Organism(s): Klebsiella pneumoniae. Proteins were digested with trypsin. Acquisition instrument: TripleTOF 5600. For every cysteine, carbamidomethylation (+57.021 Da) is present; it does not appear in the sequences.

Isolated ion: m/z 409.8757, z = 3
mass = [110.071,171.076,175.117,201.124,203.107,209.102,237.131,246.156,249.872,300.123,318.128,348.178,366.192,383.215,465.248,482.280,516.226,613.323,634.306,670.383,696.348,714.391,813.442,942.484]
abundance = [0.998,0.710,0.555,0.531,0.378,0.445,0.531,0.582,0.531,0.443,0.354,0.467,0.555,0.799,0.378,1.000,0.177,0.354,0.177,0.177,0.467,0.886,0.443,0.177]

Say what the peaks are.
175.117,y1
246.156,y2
383.215,y3
482.280,y4
613.323,y5
813.442,y7
942.484,y8
366.192,y3-NH3
201.124,internal-VT
209.102,internal-HA
318.128,internal-STE
110.071,imm(H)

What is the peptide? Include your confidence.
{"PSTEVTMVHAR": 0.98}

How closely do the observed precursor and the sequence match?
The m/z calculates to 409.8765, so the error is -2.0 ppm.

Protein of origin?
Osmotically inducible lipoprotein E (NCTC13465_02114, A0A2X3H720), residues 55 to 65; the same sequence is also encoded elsewhere (other genes: 6).

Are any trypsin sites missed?
Zero missed sites.